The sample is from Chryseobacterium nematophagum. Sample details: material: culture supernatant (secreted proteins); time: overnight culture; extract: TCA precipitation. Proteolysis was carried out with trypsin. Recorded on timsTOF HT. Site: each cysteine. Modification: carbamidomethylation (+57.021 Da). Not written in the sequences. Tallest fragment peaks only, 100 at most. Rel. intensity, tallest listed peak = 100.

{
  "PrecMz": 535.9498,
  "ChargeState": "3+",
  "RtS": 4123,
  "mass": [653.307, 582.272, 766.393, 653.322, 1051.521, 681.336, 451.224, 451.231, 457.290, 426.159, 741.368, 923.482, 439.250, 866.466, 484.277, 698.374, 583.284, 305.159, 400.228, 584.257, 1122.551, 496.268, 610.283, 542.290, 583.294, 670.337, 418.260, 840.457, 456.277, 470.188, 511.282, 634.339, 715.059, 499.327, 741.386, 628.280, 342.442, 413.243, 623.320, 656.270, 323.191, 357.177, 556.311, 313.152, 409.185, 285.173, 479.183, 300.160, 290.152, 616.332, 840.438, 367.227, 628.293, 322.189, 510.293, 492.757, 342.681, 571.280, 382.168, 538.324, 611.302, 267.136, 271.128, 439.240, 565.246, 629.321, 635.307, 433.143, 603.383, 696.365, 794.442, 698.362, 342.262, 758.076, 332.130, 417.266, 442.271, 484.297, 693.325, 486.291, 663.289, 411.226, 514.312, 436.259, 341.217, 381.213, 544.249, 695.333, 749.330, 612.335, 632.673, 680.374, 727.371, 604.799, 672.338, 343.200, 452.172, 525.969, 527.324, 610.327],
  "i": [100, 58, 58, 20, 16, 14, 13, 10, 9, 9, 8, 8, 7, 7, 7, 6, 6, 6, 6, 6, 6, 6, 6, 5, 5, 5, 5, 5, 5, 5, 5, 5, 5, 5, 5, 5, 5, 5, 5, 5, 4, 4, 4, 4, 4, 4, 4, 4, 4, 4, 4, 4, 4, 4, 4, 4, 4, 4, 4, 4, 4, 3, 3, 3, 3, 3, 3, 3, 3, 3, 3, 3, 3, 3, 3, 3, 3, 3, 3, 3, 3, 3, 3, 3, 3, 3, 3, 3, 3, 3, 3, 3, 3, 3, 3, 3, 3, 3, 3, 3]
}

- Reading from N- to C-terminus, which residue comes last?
  Arginine, written R.

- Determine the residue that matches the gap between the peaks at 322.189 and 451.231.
  The separation is 129.042, consistent with glutamate (E) at residue mass 129.043.

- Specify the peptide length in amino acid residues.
  Peptide length = 15 residues.

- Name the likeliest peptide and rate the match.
  AADLIAEGVIAMEFR (confidence 0.99)

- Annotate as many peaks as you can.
    653.307 y5
  582.272 y4
  766.393 y6
  1051.521 y9
  451.231 y3
  484.277 b5
  305.159 y2-NH3
  1122.551 y10
  741.386 b8
  413.243 internal ADLI
  357.177 internal AEGV
  840.438 b9
  322.189 y2
  565.246 y4-NH3
  635.307 y5-H2O
  332.130 internal AME
  341.217 internal GVIA

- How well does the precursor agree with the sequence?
  Using the theoretical m/z of 535.9484, one obtains an error of +2.7 ppm.

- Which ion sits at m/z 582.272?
  The peak at m/z 582.272 is y4: the last 4 residues (MEFR), charge 1+.

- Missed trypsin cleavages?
  Missed sites: 0.